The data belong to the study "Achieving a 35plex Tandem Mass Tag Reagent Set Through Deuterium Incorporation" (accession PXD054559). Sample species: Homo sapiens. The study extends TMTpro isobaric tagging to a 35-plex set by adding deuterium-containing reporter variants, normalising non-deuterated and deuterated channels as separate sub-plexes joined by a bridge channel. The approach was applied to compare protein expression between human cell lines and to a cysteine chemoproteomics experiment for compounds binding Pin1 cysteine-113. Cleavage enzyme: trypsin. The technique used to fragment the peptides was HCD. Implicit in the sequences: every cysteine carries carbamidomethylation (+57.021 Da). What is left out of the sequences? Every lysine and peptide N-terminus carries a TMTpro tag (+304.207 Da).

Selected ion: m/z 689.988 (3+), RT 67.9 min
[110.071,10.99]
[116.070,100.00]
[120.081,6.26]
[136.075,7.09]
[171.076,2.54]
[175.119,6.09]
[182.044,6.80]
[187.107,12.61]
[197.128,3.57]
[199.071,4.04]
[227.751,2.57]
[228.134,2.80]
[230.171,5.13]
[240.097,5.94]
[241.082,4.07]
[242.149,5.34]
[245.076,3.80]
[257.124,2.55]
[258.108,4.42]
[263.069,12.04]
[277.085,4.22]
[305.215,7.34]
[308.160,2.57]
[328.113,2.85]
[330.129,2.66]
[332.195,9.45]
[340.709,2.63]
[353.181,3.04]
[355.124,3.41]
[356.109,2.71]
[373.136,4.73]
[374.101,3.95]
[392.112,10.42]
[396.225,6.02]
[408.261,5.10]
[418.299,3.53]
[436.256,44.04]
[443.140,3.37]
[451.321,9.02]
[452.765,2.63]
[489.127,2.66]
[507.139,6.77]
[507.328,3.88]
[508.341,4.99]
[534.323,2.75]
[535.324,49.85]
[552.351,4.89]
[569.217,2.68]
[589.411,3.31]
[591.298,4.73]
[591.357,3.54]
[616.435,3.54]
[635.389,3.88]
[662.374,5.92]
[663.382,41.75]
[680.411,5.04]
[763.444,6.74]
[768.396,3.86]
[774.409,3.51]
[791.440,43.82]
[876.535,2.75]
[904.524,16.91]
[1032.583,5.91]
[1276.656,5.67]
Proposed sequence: MVQQLQEDVDM[+15.9949]EDAP
Assignment confidence: 99%
Close rivals: none found
Modifications: oxidation on M11
Formula: C79[13C]7H139N19[15N]2O33S2
Matched intensity: 73%
Cleavages seen: 9 of 14
Protein match: Probable ribosome biogenesis protein RLP24 (RSL24D1, Q9UHA3)
Protein positions: 149-163
Stretches of unproven order: E7-D8, V9-D13
Explained peaks: 116.070 y1, 535.324 b2, 436.256 b1, 791.440 b4, 663.382 b3, 904.524 b5, 187.107 y2, 263.069 DM[+15.9949] internal, 392.112 DM[+15.9949]E internal, 305.215 cleaved tag, 507.139 DM[+15.9949]ED internal, 763.444 a4, 240.097 QE-H2O internal, 1032.583 b6, 1276.656 b8, 242.149 QL internal, 408.261 a1, 373.136 QED internal, 258.108 QE internal, 277.085 M[+15.9949]E internal, 374.101 DM[+15.9949]E-H2O internal, 507.328 a2, 635.389 a3, 245.076 ED internal, 774.409 b4-NH3, 355.124 QED-H2O internal, 228.134 VQ internal, 876.535 a5, 330.129 DVD internal, 257.124 QQ internal